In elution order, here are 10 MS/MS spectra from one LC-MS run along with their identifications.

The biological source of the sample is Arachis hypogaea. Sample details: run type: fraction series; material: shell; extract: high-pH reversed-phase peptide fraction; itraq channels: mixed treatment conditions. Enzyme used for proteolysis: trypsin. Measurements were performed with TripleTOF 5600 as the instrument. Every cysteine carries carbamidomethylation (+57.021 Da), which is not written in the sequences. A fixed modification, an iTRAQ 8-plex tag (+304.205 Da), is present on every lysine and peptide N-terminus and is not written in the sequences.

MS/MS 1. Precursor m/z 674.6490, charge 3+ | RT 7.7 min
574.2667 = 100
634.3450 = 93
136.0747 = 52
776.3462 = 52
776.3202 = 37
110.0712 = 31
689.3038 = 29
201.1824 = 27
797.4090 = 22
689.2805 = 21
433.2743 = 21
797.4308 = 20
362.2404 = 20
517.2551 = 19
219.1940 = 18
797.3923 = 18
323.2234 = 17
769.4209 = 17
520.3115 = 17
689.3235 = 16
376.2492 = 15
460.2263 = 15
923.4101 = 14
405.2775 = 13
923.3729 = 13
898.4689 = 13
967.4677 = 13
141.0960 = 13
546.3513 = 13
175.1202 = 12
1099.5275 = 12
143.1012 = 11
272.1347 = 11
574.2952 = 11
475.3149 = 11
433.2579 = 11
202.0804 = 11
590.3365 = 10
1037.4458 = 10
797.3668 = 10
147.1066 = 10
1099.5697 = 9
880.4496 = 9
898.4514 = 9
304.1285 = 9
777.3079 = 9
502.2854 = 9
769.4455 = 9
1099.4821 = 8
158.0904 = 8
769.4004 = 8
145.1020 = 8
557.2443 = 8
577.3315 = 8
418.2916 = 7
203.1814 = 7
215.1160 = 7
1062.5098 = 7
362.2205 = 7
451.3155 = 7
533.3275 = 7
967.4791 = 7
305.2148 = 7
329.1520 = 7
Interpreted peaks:
y1	175.1202
y6	460.2263
y7	517.2551
y8	574.2667
y9	689.3038
y10	776.3202
y11	923.4101
y12	1037.4458
b1	362.2404
b2	433.2743
b3	520.3115
b4	577.3315
b5	634.3450
b6	797.4090
b7	898.4514
b9	1099.5275
y1-NH3	158.0904
y2-NH3	215.1160
y3-NH3	272.1347
y4-NH3	329.1520
y8-NH3	557.2443
b3-H2O	502.2854
b7-H2O	880.4496
b8-H2O	967.4791
a2	405.2775
a6	769.4209
immonium Y	136.0747
tag ion	305.2148
Rank 1: GASGGYTSNFSDGGGGGGGR
Estimated confidence: firm, 99%

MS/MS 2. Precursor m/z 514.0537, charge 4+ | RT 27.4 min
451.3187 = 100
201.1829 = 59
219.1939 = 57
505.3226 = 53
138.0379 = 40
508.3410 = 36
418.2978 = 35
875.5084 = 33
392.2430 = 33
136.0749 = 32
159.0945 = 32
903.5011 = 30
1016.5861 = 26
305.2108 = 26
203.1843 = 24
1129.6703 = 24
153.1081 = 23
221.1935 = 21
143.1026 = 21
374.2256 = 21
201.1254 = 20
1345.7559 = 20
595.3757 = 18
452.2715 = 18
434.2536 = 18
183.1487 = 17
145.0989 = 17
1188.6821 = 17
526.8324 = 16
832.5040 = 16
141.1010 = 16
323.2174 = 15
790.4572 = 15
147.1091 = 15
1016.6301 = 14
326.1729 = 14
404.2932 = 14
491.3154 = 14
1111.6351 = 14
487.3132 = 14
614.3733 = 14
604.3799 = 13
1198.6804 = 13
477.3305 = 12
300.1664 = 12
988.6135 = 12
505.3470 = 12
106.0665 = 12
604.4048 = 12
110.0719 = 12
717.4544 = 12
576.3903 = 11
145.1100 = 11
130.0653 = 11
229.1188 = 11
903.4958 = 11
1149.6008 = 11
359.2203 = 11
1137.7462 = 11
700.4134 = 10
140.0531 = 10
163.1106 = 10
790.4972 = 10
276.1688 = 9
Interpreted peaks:
y1	451.3187
y2	508.3410
y3	595.3757
b3 2+	359.2203
b4	903.5011
b5	1016.5861
b6	1129.6703
b8	1345.7559
y2-NH3	491.3154
b3-NH3	700.4134
b7-H2O	1198.6804
immonium W	159.0945
tag ion	305.2108
Rank 1: RQQWLLSELSGK
Estimated confidence: firm, 99%

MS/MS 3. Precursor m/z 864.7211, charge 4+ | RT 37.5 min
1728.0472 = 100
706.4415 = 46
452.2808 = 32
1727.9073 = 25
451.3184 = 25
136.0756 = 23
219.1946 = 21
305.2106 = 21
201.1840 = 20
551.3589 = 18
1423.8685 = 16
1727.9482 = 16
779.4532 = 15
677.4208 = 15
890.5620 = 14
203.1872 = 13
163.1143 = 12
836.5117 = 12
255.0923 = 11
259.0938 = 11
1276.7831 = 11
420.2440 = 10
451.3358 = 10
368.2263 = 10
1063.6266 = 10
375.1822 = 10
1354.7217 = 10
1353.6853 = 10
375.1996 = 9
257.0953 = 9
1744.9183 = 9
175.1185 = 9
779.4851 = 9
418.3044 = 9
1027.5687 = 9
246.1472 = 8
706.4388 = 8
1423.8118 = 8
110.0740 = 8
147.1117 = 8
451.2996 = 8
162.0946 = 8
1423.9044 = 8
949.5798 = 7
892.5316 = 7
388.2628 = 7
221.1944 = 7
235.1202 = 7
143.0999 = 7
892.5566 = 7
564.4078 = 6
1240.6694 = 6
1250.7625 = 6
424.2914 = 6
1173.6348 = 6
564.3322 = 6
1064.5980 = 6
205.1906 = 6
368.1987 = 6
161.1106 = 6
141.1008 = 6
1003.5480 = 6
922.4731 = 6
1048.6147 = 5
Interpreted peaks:
y1	175.1185
y6	706.4388
y8	890.5620
b3	564.3322
b4	677.4208
b15	1744.9183
b16 2+	922.4731
b18 2+	1027.5687
b20 2+	1173.6348
immonium H	110.0740
immonium Y	136.0756
Rank 1: TTGIVLDSGDGVSHTVPIYEGYALPHAILR
Estimated confidence: good, 90%

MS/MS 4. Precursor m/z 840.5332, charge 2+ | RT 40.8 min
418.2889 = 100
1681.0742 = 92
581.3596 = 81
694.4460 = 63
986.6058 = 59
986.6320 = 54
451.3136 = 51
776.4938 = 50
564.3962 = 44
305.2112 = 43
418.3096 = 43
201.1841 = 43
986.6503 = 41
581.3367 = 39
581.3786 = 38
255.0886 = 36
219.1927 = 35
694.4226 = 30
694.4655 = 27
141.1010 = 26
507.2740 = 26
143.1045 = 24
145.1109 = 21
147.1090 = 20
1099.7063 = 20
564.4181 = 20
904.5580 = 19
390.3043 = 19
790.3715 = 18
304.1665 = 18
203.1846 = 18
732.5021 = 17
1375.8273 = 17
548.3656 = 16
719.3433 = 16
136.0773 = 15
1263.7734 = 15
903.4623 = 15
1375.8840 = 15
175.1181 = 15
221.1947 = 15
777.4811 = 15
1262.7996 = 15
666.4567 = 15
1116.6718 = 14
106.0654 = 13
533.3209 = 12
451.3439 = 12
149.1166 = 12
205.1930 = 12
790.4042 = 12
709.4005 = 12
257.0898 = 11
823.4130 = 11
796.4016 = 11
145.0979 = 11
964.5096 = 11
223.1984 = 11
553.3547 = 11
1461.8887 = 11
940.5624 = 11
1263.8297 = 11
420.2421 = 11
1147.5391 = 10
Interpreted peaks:
y1	451.3136
y2	564.3962
y4	776.4938
y6	986.6058
y7	1099.7063
b1	418.2889
b2	581.3596
b3	694.4460
b7	1116.6718
a1	390.3043
a2	553.3547
a3	666.4567
immonium Y	136.0773
tag ion	305.2112
Rank 1: IYIPLPDLK
Estimated confidence: firm, 99%

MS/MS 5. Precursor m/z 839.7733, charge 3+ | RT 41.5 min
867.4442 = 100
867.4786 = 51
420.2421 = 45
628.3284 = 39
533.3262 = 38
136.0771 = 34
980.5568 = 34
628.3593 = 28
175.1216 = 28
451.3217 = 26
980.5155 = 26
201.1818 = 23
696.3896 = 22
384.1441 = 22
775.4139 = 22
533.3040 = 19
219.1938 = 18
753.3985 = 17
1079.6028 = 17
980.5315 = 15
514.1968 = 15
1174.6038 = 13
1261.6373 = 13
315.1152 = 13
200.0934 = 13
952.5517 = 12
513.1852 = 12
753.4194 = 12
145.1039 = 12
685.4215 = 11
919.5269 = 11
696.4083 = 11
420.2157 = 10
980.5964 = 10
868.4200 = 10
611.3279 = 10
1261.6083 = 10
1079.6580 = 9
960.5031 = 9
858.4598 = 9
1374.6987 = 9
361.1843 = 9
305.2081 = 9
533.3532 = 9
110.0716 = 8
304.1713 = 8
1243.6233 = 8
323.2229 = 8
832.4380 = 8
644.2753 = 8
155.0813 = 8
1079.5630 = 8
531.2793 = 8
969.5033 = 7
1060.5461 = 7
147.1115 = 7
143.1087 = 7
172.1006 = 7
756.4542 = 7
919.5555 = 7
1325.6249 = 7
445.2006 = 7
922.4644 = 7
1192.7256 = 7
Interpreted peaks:
y1	175.1216
y3	361.1843
y5	531.2793
y7	775.4139
y13	1325.6249
b1	420.2421
b2	533.3262
b3	696.3896
b4	753.3985
b5	867.4442
b6	980.5315
b7	1079.6028
y10-CH4SO	1060.5461
y14-CH4SO	1374.6987
immonium Y	136.0771
Rank 1: DLYGNIVLSGGTTM(ox)FPGIADR
Estimated confidence: firm, 99%

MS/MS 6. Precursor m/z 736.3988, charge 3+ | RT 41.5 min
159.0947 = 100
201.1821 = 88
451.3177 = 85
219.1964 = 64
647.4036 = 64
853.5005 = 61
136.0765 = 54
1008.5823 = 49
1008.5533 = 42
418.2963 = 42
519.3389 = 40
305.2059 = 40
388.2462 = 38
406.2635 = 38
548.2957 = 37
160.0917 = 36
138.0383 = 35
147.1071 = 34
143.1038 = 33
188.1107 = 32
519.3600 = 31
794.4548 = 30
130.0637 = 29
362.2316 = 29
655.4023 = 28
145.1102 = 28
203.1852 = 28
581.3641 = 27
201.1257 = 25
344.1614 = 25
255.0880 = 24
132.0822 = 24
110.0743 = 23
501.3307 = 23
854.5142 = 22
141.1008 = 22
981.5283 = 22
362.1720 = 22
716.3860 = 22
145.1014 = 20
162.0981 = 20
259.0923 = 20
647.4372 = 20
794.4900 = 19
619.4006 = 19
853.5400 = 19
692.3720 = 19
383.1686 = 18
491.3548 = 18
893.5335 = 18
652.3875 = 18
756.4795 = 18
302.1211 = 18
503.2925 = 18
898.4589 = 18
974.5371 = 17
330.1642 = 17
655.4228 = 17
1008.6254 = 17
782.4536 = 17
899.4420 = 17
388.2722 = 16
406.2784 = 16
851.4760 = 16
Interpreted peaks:
y1	451.3177
y3	655.4023
y5	853.5005
b1	406.2635
b2	519.3389
b3	647.4036
b4	794.4548
b5	893.5335
b6	1008.5533
y2-NH3	581.3641
b2-H2O	501.3307
a2	491.3548
a3	619.4006
immonium W	159.0947
Rank 1: TIQFVDWCPTGFK
Estimated confidence: firm, 99%

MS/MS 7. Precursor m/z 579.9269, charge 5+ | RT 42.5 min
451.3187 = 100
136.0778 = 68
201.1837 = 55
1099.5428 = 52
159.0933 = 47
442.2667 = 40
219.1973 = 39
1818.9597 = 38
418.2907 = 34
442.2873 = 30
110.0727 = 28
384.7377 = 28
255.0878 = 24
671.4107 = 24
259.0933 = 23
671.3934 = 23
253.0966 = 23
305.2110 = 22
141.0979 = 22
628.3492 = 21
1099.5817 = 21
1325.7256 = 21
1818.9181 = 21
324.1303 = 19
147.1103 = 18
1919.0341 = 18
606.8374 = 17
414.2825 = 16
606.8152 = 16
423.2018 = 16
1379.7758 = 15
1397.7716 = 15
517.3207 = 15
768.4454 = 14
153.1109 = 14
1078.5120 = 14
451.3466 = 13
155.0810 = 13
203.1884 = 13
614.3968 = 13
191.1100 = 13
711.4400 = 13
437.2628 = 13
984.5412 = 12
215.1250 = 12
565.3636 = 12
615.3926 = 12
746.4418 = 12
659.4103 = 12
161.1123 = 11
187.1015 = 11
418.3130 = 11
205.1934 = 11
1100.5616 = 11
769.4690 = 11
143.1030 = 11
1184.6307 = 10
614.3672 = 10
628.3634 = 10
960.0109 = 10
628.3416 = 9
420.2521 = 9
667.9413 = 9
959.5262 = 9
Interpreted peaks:
y1	451.3187
y3	671.4107
y4	768.4454
y4 2+	384.7377
b1	442.2667
b2	628.3492
b7	1099.5428
b8 2+	606.8152
b9	1325.7256
b14	1818.9597
b15 2+	959.5262
a1	414.2825
internal AHD	324.1303
internal VAHD	423.2018
immonium H	110.0727
immonium Y	136.0778
immonium W	159.0933
tag ion	305.2110
Rank 1: HWIGGEDILAVAHDVPIPGYK
Estimated confidence: firm, 99%

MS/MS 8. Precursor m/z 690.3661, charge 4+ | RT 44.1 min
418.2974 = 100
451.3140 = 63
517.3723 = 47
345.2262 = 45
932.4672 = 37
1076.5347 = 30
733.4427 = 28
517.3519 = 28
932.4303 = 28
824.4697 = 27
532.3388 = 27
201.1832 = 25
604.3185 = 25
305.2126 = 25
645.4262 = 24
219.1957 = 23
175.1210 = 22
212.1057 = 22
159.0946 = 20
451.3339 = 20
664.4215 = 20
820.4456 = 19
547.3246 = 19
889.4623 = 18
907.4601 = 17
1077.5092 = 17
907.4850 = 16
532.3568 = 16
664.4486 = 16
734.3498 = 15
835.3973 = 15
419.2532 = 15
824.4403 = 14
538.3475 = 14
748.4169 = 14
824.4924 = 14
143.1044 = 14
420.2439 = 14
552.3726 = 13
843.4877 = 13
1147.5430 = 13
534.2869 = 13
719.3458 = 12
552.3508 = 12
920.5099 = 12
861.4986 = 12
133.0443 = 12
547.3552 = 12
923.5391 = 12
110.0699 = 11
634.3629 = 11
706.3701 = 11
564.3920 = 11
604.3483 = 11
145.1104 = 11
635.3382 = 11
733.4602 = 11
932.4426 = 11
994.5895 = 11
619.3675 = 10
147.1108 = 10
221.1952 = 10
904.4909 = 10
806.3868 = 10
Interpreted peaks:
y1	175.1210
y3	345.2262
y6	604.3185
y7	719.3458
y8	806.3868
b1	418.2974
b3	634.3629
b5	820.4456
b6	907.4601
b6-H2O	889.4623
immonium H	110.0699
tag ion	305.2126
Rank 1: IESADSVPNLHSIITASDGAMVAR
Estimated confidence: good, 90%

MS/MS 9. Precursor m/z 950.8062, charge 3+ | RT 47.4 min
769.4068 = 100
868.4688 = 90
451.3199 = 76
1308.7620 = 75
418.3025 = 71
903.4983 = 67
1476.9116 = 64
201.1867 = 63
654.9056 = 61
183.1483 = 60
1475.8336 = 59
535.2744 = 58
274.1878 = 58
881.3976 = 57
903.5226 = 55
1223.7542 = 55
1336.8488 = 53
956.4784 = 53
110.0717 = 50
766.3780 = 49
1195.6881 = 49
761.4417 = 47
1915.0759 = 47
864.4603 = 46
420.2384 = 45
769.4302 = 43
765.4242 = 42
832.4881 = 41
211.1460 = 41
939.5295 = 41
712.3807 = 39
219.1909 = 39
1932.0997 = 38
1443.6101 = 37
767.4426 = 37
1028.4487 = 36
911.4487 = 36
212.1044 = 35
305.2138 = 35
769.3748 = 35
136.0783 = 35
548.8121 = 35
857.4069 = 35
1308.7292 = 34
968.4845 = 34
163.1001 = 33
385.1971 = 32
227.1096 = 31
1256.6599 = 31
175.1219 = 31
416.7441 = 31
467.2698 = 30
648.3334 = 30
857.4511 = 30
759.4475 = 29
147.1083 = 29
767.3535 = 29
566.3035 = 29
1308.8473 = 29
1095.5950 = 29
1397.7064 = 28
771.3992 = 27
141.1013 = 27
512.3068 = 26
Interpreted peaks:
y1	451.3199
y4	857.4069
y5	956.4784
y9	1397.7064
b1	418.3025
b5	968.4845
y11-H2O 2+	769.3748
tag ion	305.2138
Rank 1: IWCFGPETTGPNMVVDMCK
Estimated confidence: good, 90%

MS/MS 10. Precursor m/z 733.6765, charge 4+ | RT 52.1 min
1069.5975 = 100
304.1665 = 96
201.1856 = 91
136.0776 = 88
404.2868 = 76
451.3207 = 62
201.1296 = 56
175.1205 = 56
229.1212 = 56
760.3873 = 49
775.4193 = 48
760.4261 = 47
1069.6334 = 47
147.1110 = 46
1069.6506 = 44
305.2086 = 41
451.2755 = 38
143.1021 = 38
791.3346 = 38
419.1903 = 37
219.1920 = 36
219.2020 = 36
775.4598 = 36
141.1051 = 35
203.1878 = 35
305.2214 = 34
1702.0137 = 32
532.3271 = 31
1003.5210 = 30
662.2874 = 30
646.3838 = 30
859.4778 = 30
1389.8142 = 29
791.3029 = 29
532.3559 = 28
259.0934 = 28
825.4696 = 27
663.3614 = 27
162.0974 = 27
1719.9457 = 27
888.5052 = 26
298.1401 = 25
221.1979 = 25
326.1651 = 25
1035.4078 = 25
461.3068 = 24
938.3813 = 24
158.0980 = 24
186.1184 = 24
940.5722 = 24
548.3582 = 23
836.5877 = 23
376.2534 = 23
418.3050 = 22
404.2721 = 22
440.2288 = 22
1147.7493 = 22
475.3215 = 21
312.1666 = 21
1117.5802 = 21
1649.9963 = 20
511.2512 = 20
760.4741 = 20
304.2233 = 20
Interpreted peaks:
y1	175.1205
y6	760.3873
y7	859.4778
y9	1069.5975
y12	1702.0137
b1	404.2868
b3	646.3838
b4	775.4193
b5	888.5052
b6	1003.5210
b7	1117.5802
immonium Y	136.0776
tag ion	305.2086
Rank 1: VQNEIDNILSKPIVPPDLYR
Estimated confidence: firm, 99%